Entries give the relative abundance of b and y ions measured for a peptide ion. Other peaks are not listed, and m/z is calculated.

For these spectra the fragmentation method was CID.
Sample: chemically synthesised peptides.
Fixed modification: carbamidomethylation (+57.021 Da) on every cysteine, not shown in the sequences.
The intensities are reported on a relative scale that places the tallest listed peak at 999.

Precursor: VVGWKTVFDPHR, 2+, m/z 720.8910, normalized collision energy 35
256.166|10 (b3)
312.178|20 (y2)
409.231|999 (y3)
442.245|60 (b4)
459.266|10 (b8^2)
500.272|30 (y8^2)
524.258|40 (y4)
565.306|20 (b10^2)
570.340|40 (b5)
593.312|50 (y9^2)
621.823|160 (y10^2)
633.835|10 (b11^2)
671.326|210 (y5)
770.456|150 (b7)
871.442|300 (y7)
917.524|50 (b8)
999.537|140 (y8)
1032.551|689 (b9)
1242.638|30 (y10)
1266.663|70 (b11)

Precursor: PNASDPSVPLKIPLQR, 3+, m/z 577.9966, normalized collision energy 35
212.103|85 (b2)
257.161|32 (y4^2)
283.140|85 (b3)
313.703|11 (y5^2)
370.172|21 (b4)
377.750|21 (y6^2)
416.262|21 (y3)
434.292|21 (y7^2)
482.819|330 (y8^2)
485.199|425 (b5)
513.314|319 (y4)
532.353|53 (y9^2)
610.338|53 (b12^2)
624.395|999 (y11^2)
626.398|159 (y5)
669.284|32 (b7)
681.909|170 (y12^2)
715.406|32 (b14^2)
725.425|340 (y13^2)
754.493|96 (y6)
760.943|744 (y14^2)
768.352|128 (b8)
779.435|32 (b15^2)
817.965|404 (y15^2)
867.577|42 (y7)
964.630|128 (y8)
978.489|21 (b10)
1106.584|11 (b11)

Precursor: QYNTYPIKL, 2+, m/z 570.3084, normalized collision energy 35
260.197|180 (y2)
292.129|40 (b2)
373.281|20 (y3)
406.172|10 (b3)
470.334|999 (y4)
504.761|30 (b8^2)
507.220|20 (b4)
633.397|180 (y5)
670.283|110 (b5)
734.445|60 (y6)
848.488|130 (y7)
880.420|130 (b7)

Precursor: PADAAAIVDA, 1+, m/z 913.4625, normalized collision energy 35
284.124|110 (b3)
355.161|160 (b4)
426.198|300 (b5)
488.271|40 (y5)
497.235|360 (b6)
559.309|40 (y6)
610.320|729 (b7)
709.388|959 (b8)
816.410|30 (y9)
824.415|999 (b9)

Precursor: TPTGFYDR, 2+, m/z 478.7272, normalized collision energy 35
175.119|70 (y1)
199.108|310 (b2)
290.146|40 (y2)
300.155|90 (b3)
329.153|10 (y5^2)
357.177|40 (b4)
379.677|360 (y6^2)
428.203|999 (y7^2)
453.209|310 (y3)
504.245|50 (b5)
600.278|290 (y4)
657.299|559 (y5)
667.309|10 (b6)
758.347|649 (y6)
782.336|90 (b7)
855.400|40 (y7)

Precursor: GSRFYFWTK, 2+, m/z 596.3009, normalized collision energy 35
248.160|340 (y2)
301.162|60 (b3)
306.150|20 (b5^2)
434.240|280 (y3)
448.230|50 (b4)
472.724|80 (b7^2)
523.248|280 (b8^2)
524.274|60 (y7^2)
567.790|30 (y8^2)
581.308|210 (y4)
611.294|190 (b5)
744.372|80 (y5)
758.362|589 (b6)
891.440|120 (y6)
944.441|999 (b7)
1045.489|639 (b8)
1047.541|20 (y7)